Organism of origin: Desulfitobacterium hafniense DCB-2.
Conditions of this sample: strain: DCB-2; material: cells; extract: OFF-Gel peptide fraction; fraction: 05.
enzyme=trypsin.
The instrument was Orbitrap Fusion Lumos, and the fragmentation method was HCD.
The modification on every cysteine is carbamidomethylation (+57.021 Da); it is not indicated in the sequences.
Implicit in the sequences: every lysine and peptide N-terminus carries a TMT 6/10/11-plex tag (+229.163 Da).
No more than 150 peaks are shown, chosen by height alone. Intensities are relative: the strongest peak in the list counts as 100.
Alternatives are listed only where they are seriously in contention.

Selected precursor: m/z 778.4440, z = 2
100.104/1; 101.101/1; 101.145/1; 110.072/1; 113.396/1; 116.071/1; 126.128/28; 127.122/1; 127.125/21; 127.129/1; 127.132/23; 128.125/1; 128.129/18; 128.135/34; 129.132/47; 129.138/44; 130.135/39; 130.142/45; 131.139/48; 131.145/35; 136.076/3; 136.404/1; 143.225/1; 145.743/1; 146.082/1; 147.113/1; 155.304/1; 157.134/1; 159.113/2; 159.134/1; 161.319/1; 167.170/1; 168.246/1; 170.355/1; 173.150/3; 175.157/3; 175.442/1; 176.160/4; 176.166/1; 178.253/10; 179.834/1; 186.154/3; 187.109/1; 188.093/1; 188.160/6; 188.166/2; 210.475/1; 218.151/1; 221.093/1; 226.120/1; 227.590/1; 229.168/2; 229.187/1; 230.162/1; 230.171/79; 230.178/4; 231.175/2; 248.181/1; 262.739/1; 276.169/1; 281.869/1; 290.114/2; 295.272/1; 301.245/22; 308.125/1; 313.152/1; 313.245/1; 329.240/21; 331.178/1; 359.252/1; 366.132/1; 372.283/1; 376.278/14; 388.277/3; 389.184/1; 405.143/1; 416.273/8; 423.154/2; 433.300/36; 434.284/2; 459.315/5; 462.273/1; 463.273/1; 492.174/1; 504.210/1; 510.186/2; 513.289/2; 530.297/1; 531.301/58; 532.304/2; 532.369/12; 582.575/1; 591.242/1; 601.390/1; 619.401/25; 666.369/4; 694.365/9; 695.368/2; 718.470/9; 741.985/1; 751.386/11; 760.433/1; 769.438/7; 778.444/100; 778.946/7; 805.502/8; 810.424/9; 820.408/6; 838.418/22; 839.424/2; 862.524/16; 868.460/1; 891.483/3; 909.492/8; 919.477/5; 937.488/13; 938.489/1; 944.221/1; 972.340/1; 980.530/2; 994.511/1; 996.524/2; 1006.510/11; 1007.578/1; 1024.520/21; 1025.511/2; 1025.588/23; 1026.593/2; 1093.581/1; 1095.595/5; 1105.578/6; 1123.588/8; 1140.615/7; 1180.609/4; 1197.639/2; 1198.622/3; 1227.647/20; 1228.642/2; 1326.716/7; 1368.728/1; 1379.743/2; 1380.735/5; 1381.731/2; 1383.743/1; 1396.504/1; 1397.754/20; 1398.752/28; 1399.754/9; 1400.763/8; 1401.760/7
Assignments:
376.278 y1+
433.300 y2+
532.369 y3+
619.401 y4+
718.470 y5+
805.502 y6+
862.524 y7+
1025.588 y8+
1140.615 y9+
1227.647 y10+
329.240 b1+
416.273 b2+
531.301 b3+
694.365 b4+
751.386 b5+
838.418 b6+
937.488 b7+
1024.520 b8+
1123.588 b9+
1180.609 b10+
359.252 y1-NH3+
601.390 y4-H2O+
1007.578 y8-H2O+
820.408 b6-H2O+
919.477 b7-H2O+
1006.510 b8-H2O+
1105.578 b9-H2O+
301.245 a1+
388.277 a2+
666.369 a4+
810.424 a6+
909.492 a7+
996.524 a8+
1095.595 a9+
769.438 precursor-H2O++
778.444 precursor++
159.113 internal SV-CO
187.109 internal SV
221.093 internal YG
290.114 internal YGS-H2O
308.125 internal YGS
366.132 internal SDY
423.154 internal SDYG
136.076 imm Y
230.171 tag ion
126.128 reporter ion
127.122 reporter ion
127.125 reporter ion
127.129 reporter ion
127.132 reporter ion
128.125 reporter ion
128.129 reporter ion
128.135 reporter ion
129.132 reporter ion
129.138 reporter ion
130.135 reporter ion
130.142 reporter ion
131.139 reporter ion
131.145 reporter ion
231.175 tag ion isotope
532.304 b3+ isotope
695.368 b4+ isotope
778.946 precursor++ isotope
839.424 b6+ isotope
938.489 b7+ isotope
1026.593 y8+ isotope
1228.642 y10+ isotope
Best match: VSDYGSVSVGK (confidence 99%)
Modified residues: only the fixed ones
Elemental formula: C63[13C]8H116N14[15N]2O22
Share of listed intensity explained: 83%
Species: Desulfitobacterium hafniense
Observed mass: 1554.873 Da